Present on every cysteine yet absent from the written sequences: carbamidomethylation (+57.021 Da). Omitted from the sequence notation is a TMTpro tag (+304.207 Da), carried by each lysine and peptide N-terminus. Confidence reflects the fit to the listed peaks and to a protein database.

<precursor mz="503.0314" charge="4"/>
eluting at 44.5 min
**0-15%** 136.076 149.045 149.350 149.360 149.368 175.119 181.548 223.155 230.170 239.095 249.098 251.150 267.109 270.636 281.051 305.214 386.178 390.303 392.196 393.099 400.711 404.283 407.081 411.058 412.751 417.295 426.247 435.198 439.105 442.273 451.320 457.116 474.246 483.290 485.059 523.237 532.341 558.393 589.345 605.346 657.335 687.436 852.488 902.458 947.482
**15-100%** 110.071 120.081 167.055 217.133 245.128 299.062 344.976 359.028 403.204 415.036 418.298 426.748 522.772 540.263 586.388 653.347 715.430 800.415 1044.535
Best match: LPAEHIPFFLHNNR (almost certain, 99%)
Modified residues: only the fixed ones
Formula: C88[13C]7H142N24[15N]2O22
Theoretical neutral mass: 2008.0968 Da
Precursor error: -0.1 ppm
Backbone bonds with an ion: 11 of 13
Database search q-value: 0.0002
Organism: Mus musculus
Residues the ladder does not order: P2-A3
Matched peaks: {"175.119": "y1+", "403.204": "y3+", "540.263": "y4+", "270.636": "y4++", "653.347": "y5+", "800.415": "y6+", "400.711": "y6++", "947.482": "y7+", "474.246": "y7++", "1044.535": "y8+", "522.772": "y8++", "418.298": "b1+", "586.388": "b3+", "715.430": "b4+", "852.488": "b5+", "426.748": "b5++", "483.290": "b6++", "605.346": "b8++", "386.178": "y3-NH3+", "523.237": "y4-NH3+", "392.196": "y6-NH3++", "390.303": "a1+", "558.393": "a3+", "687.436": "a4+", "217.133": "int. PF-CO", "223.155": "int. HI-CO", "245.128": "int. PF", "249.098": "int. EH-H2O", "251.150": "int. HI", "267.109": "int. EH", "435.198": "int. PAEH", "110.071": "immonium H", "120.081": "immonium F", "305.214": "intact tag"}

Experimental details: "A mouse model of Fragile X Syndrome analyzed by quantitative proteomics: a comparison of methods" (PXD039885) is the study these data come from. Source species: Mus musculus. Conditions of this sample: material: cerebellum; tmt mix: wild type and Fmr1 knockout. Digested with trypsin. The mass spectrometer used was Orbitrap Eclipse, with HCD as the fragmentation method.